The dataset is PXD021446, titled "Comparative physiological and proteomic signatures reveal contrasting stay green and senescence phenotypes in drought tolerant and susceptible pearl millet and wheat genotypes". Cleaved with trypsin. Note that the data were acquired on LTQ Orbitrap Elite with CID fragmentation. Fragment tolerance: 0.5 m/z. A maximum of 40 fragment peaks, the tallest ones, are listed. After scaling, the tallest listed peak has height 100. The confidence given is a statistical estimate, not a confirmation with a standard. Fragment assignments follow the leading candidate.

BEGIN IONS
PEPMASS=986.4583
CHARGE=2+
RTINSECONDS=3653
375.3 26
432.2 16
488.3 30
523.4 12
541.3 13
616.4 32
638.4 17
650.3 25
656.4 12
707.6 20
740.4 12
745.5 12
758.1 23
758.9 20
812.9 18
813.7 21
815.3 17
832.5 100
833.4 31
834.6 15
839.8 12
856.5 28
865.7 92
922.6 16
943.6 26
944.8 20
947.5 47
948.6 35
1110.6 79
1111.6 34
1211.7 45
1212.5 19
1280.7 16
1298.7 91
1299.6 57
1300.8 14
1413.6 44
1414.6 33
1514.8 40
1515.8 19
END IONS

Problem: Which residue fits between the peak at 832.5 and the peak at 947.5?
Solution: The step is 115.0; aspartate (D) has residue mass 115.0 and matches it.

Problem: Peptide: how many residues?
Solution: Residues: 17.

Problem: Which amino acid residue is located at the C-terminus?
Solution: It is arginine (R).

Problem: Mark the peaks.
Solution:
  375.3 y3
  488.3 y4
  616.4 y5
  745.5 y6
  832.5 y7
  947.5 y8
  1110.6 y9
  1211.7 y10
  1298.7 y11
  1413.6 y12
  707.6 y12²⁺
  1514.8 y13
  758.1 y13²⁺
  865.7 y15²⁺
  1280.7 y11-H2O
  812.9 y14-H2O²⁺
  856.5 y15-H2O²⁺
  541.3 b5-H2O
  656.4 b6-H2O
  833.4 y7 13C
  948.6 y8 13C
  1111.6 y9 13C
  1212.5 y10 13C
  1299.6 y11 13C
  1414.6 y12 13C
  1515.8 y13 13C

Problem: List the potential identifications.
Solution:
  ELSQTDSTYDSEKLAER, 99%

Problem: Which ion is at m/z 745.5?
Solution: Ion y6 is the peak at m/z 745.5: the last 6 residues (EKLAER), charge 1+.

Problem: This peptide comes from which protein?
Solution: RuBisCO large subunit-binding protein subunit alpha, chloroplastic (CFC21_081117, A0A9R1L3L2, Triticum aestivum), residues 398 to 414 (shared; other genes: 4).

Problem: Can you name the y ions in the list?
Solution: y3, y4, y5, y6, y7, y8, y9, y10, y11, y12, y13 and y15.